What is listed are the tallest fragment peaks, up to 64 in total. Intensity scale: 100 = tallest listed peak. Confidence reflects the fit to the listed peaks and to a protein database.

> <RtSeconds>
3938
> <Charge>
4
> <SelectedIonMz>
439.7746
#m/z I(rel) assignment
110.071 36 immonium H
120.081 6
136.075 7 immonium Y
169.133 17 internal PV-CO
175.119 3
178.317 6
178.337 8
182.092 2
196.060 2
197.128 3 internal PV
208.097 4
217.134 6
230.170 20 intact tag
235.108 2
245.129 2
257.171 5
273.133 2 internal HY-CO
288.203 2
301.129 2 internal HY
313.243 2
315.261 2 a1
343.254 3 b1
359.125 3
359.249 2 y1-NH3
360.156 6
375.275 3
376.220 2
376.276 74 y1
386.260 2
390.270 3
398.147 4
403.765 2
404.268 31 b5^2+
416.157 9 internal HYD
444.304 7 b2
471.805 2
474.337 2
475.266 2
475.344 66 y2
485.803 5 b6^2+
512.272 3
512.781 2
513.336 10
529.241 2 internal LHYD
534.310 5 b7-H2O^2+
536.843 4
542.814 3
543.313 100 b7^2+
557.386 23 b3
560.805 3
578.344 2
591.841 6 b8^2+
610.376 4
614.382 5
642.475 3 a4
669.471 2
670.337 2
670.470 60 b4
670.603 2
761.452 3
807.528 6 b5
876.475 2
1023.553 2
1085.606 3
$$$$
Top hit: (tmt)-LTLLHYDPVVK(tmt)
Certainty: 0.99
Modified residues: a TMT 6/10/11-plex tag on the N-terminus and a TMT 6/10/11-plex tag on K11
Theoretical neutral mass: 1755.0700 Da
Backbone bonds with an ion: 10 of 10
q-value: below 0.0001
Protein match: Large ribosomal subunit protein bL33m (MRPL33, O75394)
Protein positions: 41-51
Organism: Homo sapiens
Residues the ladder does not order: none

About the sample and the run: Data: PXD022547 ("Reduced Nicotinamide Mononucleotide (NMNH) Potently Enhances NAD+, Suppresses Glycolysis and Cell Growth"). The sample analysed here came from Homo sapiens. Proteins extracted in 8 M urea, reduced, alkylated, trypsin digested 14 h, TMT sixplex labelled, pooled, desalted, HPLC fractionated; nano-LC-MS/MS on Orbitrap Fusion Lumos in data-dependent acquisition. Conditions of this sample: material: cultured cells. Digestion: trypsin. Peptides were fragmented with HCD and the spectra were recorded on Orbitrap Fusion Lumos.